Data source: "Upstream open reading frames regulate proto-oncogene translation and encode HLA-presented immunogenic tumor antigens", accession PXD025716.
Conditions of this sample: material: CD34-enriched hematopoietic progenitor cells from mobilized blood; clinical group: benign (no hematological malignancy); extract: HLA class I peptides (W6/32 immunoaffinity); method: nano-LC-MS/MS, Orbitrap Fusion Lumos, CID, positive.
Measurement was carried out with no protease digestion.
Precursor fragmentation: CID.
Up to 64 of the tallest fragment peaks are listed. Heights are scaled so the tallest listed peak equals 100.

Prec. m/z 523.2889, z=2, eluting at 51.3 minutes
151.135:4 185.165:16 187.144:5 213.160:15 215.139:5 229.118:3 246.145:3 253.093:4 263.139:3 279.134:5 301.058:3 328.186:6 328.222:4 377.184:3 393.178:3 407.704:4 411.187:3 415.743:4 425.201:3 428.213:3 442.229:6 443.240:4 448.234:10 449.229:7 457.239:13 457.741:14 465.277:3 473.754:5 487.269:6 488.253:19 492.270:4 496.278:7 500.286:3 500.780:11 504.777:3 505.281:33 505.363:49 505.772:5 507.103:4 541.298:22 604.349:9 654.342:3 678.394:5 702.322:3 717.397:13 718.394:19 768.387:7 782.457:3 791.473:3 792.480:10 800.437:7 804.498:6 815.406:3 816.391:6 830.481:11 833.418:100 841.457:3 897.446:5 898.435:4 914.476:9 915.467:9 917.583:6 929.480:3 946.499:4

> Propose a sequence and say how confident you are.
- VLDNVKMNL 0.99

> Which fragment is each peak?
y7 833.418
y4 505.281
b5 541.298
y6 718.394
y4-NH3 488.253
a2 185.165
b2 213.160
b8²⁺ 457.741
int(DNVK) 457.239
y5 604.349
b8 914.476
b8-NH3²⁺ 449.229
b7 800.437
b4 442.229
b3 328.186
y7-NH3 816.391
y4-H2O 487.269
y8²⁺ 473.754
b8-NH3 897.446
y8 946.499
y2 246.145
b4-NH3 425.201
y3 377.184
y8-NH3 929.480
y7-H2O 815.406
y2-NH3 229.118

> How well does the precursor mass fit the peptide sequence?
From the calculated m/z, 523.2892, an error of -0.5 ppm follows.

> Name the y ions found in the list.
y2, y3, y4, y5, y6, y7 and y8.